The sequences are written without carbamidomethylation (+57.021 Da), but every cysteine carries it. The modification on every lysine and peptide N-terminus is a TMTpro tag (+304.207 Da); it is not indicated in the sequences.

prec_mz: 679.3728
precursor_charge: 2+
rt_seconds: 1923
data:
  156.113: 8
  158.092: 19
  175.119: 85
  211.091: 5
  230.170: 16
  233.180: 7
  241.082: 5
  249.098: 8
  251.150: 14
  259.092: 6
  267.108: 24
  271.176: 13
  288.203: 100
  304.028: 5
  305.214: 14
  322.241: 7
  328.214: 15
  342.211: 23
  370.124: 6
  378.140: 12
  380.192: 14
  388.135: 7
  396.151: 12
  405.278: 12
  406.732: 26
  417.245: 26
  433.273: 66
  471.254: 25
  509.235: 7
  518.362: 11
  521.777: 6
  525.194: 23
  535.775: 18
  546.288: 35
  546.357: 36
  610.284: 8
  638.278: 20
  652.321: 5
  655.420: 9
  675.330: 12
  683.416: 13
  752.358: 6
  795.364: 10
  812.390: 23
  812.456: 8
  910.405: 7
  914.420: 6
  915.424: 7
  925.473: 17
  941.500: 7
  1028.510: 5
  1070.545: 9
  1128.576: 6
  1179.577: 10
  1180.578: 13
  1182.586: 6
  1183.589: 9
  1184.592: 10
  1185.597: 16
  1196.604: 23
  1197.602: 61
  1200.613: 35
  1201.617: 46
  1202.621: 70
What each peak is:
175.119,y1 +R
288.203,y2 +I
417.245,y3 +E
546.288,y4 +E
675.330,y5 +E
812.390,y6 +H
925.473,y7 +I
433.273,b1 +Q
546.357,b2 +I
683.416,b3 +H
812.456,b4 +E
406.732,b4^2
941.500,b5 +E
471.254,b5^2
1070.545,b6 +E
535.775,b6^2
158.092,y1-17
271.176,y2-17
795.364,y6-17
405.278,a1
518.362,a2
655.420,a3
241.082,int. EE-18
249.098,int. HE-18
251.150,int. IH
259.092,int. EE
267.108,int. HE
370.124,int. EEE-18
378.140,int. HEE-18
380.192,int. IHE
388.135,int. EEE
396.151,int. HEE
509.235,int. IHEE
525.194,int. HEEE
305.214,tag ion
Top hit: QIHEEEIR
Probability: 99%
Runners-up: none
Formula: C52[13C]7H97N15[15N]2O19; Theoretical neutral mass: 1356.7322 Da; Mass error: -0.9 ppm; Explained intensity: 61%; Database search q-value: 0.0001

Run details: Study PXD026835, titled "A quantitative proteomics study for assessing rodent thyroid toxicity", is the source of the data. The sample is from Rattus norvegicus. Experimental condition: strain: Wistar (RjHan:WI), male; material: liver; fraction: 2. The enzyme used for digestion was trypsin. Fragmentation by HCD; spectra measured on Q Exactive HF.